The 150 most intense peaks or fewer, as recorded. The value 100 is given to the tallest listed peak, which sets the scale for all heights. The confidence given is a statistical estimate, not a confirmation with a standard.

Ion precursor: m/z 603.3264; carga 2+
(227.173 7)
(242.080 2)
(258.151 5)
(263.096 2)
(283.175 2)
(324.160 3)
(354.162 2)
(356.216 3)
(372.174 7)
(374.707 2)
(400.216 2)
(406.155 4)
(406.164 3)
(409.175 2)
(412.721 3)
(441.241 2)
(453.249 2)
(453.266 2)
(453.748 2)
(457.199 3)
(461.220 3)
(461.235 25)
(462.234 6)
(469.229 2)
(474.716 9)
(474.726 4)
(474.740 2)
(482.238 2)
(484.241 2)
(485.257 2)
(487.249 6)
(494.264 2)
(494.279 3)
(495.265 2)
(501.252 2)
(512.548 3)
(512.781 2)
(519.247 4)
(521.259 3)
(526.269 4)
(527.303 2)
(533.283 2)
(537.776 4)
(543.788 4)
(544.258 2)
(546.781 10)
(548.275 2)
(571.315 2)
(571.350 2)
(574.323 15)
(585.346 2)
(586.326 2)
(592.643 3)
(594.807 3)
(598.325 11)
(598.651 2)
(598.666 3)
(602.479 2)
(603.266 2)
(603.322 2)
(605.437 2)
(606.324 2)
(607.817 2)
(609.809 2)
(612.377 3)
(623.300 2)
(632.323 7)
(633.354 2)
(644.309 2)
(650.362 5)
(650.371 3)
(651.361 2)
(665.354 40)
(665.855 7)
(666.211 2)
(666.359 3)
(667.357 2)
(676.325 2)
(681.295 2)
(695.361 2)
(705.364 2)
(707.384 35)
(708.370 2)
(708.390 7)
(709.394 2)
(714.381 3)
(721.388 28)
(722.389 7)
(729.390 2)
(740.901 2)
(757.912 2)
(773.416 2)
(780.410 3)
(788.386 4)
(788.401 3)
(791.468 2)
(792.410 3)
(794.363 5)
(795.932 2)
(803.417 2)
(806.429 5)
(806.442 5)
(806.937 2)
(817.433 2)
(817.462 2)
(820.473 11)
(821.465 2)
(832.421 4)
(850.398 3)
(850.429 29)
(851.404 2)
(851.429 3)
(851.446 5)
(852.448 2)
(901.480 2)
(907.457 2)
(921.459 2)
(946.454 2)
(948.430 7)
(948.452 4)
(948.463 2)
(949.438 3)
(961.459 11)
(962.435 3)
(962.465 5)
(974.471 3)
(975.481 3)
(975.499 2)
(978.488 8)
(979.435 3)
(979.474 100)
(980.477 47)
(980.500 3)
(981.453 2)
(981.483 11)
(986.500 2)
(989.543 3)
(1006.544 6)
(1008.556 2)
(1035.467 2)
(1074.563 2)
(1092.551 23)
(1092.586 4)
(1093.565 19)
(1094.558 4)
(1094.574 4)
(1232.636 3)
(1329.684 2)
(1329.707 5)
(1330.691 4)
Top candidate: ILEEFLGQEK
Probability correct: 99%
Mods: none; Elemental formula: C55H88N12O18; Share of listed intensity explained: 45%; Species: Candidatus Lokiarchaeum; Neutral mass: 1204.638 Da
Peaks accounted for: b2 at 227.173, int(LEE-H2O) at 354.162, b3 at 356.216, int(LEE) at 372.174, y4 at 461.235, y4 isotope at 462.234, b4 at 485.257, int(LEEF) at 519.247, y9-H2O++ at 537.776, y9++ at 546.781, y5 at 574.323, precursor-NH3++ at 594.807, precursor++ at 603.322, b5 at 632.323, y6 at 721.388, y6 isotope at 722.389, y7-H2O at 832.421, y7 at 850.429, y7 isotope at 851.429, y8-H2O at 961.459, y8-NH3 at 962.435, y8-H2O isotope at 962.465, y8 at 979.474, y8 isotope at 980.477, y8 2nd isotope at 981.483, y9-H2O at 1074.563, y9 at 1092.551

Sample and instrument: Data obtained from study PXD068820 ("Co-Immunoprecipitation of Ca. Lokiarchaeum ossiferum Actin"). The sample was prepared from Candidatus Lokiarchaeum ossiferum. Sample details: material: formaldehyde-crosslinked cell lysate; treatment: IgG beads (control); extract: immunoprecipitation, on-bead digest. Proteolytic enzyme: trypsin. Instrument | timsTOF HT.